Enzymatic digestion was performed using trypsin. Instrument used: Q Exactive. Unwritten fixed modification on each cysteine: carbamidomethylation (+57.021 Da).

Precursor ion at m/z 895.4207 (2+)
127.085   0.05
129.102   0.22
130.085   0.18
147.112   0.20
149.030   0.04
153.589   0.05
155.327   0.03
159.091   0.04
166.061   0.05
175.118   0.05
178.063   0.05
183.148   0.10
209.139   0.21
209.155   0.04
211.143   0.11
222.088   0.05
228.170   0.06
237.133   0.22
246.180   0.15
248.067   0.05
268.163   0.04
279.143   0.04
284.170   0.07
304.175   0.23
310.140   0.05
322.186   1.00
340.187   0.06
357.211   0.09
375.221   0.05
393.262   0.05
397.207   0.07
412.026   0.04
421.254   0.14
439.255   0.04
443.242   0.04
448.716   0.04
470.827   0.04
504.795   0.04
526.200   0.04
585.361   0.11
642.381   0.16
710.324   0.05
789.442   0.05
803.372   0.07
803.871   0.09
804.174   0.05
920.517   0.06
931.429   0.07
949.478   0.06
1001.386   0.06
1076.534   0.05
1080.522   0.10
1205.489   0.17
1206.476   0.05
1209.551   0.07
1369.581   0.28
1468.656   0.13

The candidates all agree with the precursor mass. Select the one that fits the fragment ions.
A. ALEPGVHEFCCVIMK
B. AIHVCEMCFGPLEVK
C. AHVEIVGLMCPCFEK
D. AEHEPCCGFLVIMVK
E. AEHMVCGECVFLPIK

Candidate B. For the b and y ions, the match counts are 2 for A, 17 for B, 1 for C, 2 for D and 1 for E.

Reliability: 99%
Assigned peaks:
  129.102 y1-H2O
  130.085 y1-NH3
  147.112 y1
  183.148 int PL-CO
  209.139 int HV-CO
  211.143 int PL
  228.170 y2-H2O
  237.133 int HV
  246.180 y2
  268.163 int GPL
  304.175 b3-H2O
  322.186 b3
  340.187 int PLE
  357.211 y3-H2O
  375.221 y3
  393.262 a4
  397.207 int GPLE
  421.254 b4
  439.255 int PLEV
  585.361 y5
  642.381 y6
  710.324 b6
  789.442 y7
  803.372 y13 2+
  803.871 y13 2+ M+1
  949.478 y8
  1001.386 b8
  1080.522 y9
  1205.489 b10
  1209.551 y10
  1369.581 y11
  1468.656 y12